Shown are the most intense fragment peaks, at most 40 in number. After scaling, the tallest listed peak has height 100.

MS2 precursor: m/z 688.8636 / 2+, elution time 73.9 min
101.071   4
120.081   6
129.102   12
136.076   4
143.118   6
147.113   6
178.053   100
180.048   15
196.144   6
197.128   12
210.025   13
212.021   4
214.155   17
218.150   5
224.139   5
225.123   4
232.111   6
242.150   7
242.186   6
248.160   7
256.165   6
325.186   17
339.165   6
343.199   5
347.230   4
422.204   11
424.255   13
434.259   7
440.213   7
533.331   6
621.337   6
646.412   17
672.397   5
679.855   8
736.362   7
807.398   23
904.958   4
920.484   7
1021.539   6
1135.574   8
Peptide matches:
1. QLNTIADQFQAK (confidence 99%)
Monoisotopic mass: 1375.7096 Da; Error: +2.2 ppm; Bond coverage: 8 of 11; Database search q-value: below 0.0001; Protein's organism: Nematostella vectensis; Observed mass: 1375.713 Da; Residues whose order the peaks leave open: Q1-L2, Q8-Q10
Marked peaks:
147.113 → y1
218.150 → y2
621.337 → y5
736.362 → y6
807.398 → y7
920.484 → y8
1021.539 → y9
1135.574 → y10
242.150 → b2
129.102 → y1-H2O
224.139 → b2-H2O
225.123 → b2-NH3
339.165 → b3-NH3
440.213 → b4-NH3
101.071 → a1
214.155 → a2
679.855 → prec-H2O^2
120.081 → imm F

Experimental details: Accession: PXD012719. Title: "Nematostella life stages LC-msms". This one is from Nematostella vectensis. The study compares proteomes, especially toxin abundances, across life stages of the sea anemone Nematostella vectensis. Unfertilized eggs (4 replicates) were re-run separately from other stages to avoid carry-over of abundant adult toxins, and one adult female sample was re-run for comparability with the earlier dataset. Peptides were produced with trypsin as the protease. The instrument was Q Exactive, and the fragmentation method was HCD.